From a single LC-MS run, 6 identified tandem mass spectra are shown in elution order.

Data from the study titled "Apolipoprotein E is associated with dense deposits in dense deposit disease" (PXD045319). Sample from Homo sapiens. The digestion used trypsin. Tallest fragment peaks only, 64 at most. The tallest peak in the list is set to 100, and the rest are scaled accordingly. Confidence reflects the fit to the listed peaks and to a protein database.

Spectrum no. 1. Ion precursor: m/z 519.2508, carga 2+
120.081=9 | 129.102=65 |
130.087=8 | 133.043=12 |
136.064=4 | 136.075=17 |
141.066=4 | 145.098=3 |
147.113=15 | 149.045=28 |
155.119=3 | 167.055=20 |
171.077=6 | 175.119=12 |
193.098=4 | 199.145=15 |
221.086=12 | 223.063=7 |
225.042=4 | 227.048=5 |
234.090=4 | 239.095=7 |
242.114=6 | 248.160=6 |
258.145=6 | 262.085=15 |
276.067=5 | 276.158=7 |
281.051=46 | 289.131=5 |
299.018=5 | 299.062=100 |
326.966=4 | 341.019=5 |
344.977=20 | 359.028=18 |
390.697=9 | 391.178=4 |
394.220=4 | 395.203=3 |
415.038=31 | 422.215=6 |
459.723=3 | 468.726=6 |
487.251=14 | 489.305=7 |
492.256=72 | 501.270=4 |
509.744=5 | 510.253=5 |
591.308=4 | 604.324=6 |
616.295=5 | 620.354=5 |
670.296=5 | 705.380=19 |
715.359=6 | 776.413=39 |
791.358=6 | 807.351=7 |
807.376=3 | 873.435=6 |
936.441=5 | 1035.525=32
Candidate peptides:
1. TC[Carbamidomethyl]ATDLQTK	99%
Mods: carbamidomethylation on C2
Elemental formula: C41H72N12O17S
Precursor error: +1.1 ppm
Matched intensity: 25%
Ions assigned: 129.102 = y1-H2O; 130.087 = y1-NH3; 133.043 = C(cam) immonium; 147.113 = y1; 234.090 = a2; 248.160 = y2; 262.085 = b2; 459.723 = y8-H2O^2+; 468.726 = y8^2+; 489.305 = y4; 604.324 = y5; 705.380 = y6; 776.413 = y7; 936.441 = y8

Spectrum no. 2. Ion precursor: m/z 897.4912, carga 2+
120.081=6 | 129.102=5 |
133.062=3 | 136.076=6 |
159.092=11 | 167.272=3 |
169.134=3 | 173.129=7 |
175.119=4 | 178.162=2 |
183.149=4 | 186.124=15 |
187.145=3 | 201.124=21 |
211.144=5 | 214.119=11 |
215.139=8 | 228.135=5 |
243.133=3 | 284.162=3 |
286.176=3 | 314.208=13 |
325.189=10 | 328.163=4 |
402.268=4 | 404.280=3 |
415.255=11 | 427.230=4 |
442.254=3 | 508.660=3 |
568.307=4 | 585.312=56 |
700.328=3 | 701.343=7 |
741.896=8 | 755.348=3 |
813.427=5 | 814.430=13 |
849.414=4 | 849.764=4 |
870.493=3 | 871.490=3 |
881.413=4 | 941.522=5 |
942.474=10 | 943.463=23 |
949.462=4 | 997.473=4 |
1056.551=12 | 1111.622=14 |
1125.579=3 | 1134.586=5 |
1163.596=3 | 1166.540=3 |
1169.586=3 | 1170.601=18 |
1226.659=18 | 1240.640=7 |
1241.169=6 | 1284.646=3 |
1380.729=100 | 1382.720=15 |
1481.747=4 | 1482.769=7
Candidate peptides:
1. SLLTPLNLEIDPNAQR	99%
Mods: none
Elemental formula: C78H132N22O26
Precursor error: -0.3 ppm
Matched intensity: 25%
Ions assigned: 173.129 = a2; 175.119 = y1; 201.124 = b2; 314.208 = b3; 325.189 = internal-PLN; 415.255 = b4; 585.312 = y5; 700.328 = y6; 813.427 = y7; 942.474 = y8; 1169.586 = y10

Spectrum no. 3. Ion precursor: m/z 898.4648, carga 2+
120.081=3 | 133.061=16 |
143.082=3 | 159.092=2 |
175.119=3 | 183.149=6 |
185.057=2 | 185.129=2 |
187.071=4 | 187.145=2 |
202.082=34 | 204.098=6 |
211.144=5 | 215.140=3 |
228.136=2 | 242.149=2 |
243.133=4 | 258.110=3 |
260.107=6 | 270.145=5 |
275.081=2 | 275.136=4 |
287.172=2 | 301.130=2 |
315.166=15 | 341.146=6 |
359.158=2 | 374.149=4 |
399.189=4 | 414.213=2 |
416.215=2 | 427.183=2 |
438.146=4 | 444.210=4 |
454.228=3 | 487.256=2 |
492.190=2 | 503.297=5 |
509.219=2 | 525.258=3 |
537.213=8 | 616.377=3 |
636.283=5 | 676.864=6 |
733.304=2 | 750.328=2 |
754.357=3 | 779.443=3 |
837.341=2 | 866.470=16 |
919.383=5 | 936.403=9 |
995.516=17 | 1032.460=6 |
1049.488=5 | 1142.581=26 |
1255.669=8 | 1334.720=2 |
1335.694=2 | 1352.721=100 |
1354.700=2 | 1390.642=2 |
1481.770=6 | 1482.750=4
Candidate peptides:
1. SNLEPLFESYITNLR	99%
Mods: none
Elemental formula: C81H126N20O26
Precursor error: -0.1 ppm
Matched intensity: 67%
Ions assigned: 120.081 = F immonium; 175.119 = y1; 183.149 = internal-PL-CO; 185.057 = b2-NH3; 187.145 = internal-IT-CO; 202.082 = b2; 211.144 = internal-PL; 215.140 = internal-IT; 228.136 = internal-NL; 243.133 = internal-LE; 287.172 = a3; 315.166 = b3; 416.215 = a4; 427.183 = b4-NH3; 444.210 = b4; 454.228 = internal-NLEP; 487.256 = internal-EPLF; 503.297 = y4; 616.377 = y5; 676.864 = y11^2+; 779.443 = y6; 866.470 = y7; 995.516 = y8; 1142.581 = y9; 1255.669 = y10; 1334.720 = y11-H2O; 1335.694 = y11-NH3; 1352.721 = y11; 1481.770 = y12

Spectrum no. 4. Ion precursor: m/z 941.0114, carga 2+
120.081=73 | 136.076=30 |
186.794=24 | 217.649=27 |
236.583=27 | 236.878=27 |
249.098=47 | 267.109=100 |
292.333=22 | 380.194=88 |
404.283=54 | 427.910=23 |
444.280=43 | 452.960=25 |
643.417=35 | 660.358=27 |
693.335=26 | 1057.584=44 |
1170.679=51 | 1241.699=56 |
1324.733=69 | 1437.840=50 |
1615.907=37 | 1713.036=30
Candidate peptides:
1. EHLLM[Oxidation]ALADLDELLIR	90%
Mods: oxidation on M5
Elemental formula: C83H141N21O26S
Precursor error: +0.3 ppm
Matched intensity: 48%
Ions assigned: 249.098 = b2-H2O; 267.109 = b2; 380.194 = b3; 643.417 = y5; 693.335 = b6-H2O; 1057.584 = y9; 1170.679 = y10; 1241.699 = y11; 1437.840 = y13-CH4SO

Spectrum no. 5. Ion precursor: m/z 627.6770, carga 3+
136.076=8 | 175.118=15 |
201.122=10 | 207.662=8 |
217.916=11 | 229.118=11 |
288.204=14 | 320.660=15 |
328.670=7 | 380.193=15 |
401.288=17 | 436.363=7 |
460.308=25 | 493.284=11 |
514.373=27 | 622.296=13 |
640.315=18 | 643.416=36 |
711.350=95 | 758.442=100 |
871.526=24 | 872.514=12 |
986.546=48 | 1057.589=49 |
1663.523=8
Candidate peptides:
1. EHLLM[Oxidation]ALADLDELLIR	99%
Mods: oxidation on M5
Elemental formula: C83H141N21O26S
Precursor error: +0.8 ppm
Matched intensity: 82%
Ions assigned: 175.118 = y1; 201.122 = internal-DL-CO; 229.118 = internal-DL; 288.204 = y2; 320.660 = b5^2+; 380.193 = b3; 401.288 = y3; 514.373 = y4; 640.315 = b5; 643.416 = y5; 711.350 = b6; 758.442 = y6; 871.526 = y7; 986.546 = y8; 1057.589 = y9

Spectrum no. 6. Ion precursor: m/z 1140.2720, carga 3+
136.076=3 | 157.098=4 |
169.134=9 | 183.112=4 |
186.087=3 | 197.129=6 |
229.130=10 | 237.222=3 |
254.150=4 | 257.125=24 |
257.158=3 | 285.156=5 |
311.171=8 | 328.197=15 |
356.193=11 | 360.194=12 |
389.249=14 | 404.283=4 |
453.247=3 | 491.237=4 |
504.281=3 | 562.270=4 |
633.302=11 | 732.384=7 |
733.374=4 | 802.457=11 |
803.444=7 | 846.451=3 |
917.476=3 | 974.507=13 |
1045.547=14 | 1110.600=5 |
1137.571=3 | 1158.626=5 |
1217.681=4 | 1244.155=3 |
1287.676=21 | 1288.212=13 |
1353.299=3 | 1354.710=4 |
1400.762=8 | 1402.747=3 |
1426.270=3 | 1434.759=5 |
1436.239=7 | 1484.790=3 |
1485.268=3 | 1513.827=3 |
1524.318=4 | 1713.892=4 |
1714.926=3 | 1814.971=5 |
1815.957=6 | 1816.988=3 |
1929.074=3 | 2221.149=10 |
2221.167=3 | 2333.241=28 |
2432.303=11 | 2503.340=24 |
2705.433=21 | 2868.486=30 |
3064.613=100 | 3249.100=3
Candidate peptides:
1. VGAGAPVYMAAVLEYLTAEILELAGNAARDNKK	90%
Mods: none
Elemental formula: C152H248N40O47S
Precursor error: -0.7 ppm
Matched intensity: 16%
Ions assigned: 136.076 = Y immonium; 157.098 = b2; 285.156 = b4; 328.197 = a5; 356.193 = b5; 389.249 = y3; 453.247 = b6; 504.281 = y4; 802.457 = y7; 2503.340 = b25